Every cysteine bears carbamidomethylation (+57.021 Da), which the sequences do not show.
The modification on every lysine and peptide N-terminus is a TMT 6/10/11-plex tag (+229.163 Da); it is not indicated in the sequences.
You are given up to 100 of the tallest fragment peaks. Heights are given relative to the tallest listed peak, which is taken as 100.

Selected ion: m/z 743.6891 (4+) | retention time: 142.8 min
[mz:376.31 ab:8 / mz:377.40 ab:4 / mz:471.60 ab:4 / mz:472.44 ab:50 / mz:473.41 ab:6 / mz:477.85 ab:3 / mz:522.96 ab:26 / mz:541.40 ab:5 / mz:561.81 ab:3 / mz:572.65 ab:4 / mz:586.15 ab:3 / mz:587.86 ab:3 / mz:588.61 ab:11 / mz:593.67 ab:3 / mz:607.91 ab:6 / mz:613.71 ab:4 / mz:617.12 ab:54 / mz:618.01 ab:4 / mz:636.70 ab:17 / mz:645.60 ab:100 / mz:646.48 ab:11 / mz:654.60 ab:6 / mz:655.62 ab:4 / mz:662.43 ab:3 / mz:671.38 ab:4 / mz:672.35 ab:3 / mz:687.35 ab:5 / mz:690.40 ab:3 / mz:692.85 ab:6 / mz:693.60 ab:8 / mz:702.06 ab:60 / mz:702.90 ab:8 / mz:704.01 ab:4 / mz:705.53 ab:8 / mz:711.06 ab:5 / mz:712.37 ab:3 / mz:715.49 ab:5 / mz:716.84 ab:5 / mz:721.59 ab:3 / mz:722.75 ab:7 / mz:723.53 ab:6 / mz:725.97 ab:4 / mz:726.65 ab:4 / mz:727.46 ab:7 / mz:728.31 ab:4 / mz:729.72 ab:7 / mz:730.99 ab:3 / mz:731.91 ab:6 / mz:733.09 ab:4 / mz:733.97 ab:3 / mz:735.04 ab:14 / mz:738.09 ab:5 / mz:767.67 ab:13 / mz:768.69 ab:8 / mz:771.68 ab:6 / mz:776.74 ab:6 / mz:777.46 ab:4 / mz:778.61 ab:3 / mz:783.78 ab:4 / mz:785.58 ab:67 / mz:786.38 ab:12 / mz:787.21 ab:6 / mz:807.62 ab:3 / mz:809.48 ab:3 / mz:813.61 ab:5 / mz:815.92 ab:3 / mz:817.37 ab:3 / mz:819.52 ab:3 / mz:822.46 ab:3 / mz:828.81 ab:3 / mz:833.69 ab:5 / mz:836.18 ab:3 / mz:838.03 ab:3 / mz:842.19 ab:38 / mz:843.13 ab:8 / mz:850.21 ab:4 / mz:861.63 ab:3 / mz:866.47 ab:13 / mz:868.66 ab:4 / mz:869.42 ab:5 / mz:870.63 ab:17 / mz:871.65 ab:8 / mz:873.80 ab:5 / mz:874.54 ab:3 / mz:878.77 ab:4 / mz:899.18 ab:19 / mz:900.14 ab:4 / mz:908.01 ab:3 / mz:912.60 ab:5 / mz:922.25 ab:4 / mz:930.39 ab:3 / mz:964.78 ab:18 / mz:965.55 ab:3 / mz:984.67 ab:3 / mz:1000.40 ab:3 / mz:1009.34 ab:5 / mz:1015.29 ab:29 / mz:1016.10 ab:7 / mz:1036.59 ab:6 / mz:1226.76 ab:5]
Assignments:
- y8(2+), 645.60
- b12(2+), 785.58
- y9(2+) or y15(3+), 702.06
- y7(2+), 617.12
- y4(2+), 472.44
- b13(2+), 842.19
- b17(2+), 1015.29
- y5(2+), 522.96
- b15(2+), 899.18
- b16(2+), 964.78
- b14(2+), 870.63
- b5, 767.67
- y6(2+), 588.61
- y1, 376.31
- b5 13C, 768.69
- b4, 654.60
- b3, 541.40
- b9, 1226.76
- b6, 868.66
- b4 13C, 655.62
ID: VVLLLTDDQDEVLGGMTPLKK (confidence 0.99)
Modified residues: only the fixed ones; Elemental formula: C125[13C]12H234N27[15N]3O39S; Intensity explained: 58%; Species: Homo sapiens; Residues whose order the peaks leave open: V1-L3, D7-Q9, D10-V12, P18-K20

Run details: The sample was prepared from Homo sapiens. Digestion was done with trypsin. Acquired on Orbitrap Fusion Lumos with CID. Low-resolution MS/MS; allow 0.5 m/z on fragment masses.